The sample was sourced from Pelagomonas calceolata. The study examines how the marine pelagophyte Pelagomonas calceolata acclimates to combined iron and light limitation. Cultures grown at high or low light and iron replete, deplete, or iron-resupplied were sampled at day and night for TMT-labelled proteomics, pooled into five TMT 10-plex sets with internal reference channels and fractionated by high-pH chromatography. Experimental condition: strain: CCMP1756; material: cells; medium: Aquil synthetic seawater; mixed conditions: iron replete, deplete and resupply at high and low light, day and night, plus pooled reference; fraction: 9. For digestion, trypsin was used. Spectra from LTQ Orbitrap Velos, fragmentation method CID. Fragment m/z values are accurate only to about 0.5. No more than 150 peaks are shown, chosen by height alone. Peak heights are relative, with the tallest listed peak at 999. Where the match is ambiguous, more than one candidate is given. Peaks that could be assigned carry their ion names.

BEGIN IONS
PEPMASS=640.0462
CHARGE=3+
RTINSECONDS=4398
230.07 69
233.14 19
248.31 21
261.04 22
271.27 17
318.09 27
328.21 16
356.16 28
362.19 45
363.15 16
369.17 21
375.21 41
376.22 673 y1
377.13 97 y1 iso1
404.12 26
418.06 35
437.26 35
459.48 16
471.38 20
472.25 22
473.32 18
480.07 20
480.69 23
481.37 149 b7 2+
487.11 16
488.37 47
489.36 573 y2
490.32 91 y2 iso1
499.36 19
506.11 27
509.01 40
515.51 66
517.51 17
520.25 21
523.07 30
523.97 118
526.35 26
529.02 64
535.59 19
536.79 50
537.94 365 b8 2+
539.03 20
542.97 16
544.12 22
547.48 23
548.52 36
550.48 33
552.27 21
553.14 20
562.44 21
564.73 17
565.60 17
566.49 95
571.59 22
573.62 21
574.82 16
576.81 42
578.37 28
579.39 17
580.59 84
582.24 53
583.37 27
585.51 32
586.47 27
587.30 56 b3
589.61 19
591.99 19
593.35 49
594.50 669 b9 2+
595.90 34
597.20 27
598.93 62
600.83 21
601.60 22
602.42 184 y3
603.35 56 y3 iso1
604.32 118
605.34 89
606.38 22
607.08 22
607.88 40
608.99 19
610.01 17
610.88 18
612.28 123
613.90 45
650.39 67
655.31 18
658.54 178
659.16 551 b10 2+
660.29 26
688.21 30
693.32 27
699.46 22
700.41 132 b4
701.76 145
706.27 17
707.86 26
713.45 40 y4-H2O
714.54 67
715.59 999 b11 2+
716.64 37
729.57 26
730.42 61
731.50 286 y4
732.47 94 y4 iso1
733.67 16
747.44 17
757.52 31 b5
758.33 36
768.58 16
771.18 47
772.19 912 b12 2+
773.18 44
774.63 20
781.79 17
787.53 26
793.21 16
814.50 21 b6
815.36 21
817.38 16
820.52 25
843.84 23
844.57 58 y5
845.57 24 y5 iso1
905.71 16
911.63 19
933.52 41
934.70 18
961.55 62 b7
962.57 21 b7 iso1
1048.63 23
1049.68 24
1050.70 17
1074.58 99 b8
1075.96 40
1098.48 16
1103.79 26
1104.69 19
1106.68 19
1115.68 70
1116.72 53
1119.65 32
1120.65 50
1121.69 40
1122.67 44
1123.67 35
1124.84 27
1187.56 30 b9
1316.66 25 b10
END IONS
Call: [+229.1629]-NGWIGGM[+15.9949]LIELIK[+229.1629]
Chance of being right: 99%
Cleavages seen: 10 of 12; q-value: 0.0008; Protein: RmlD-like substrate binding domain-containing protein (PCAL00307_LOCUS3268, A0A7S3ZMC1); Location: 16-28; Organism: Pelagomonas calceolata; Precursor neutral mass: 1917.117 Da; Order not fixed by the main ion series: N1-W3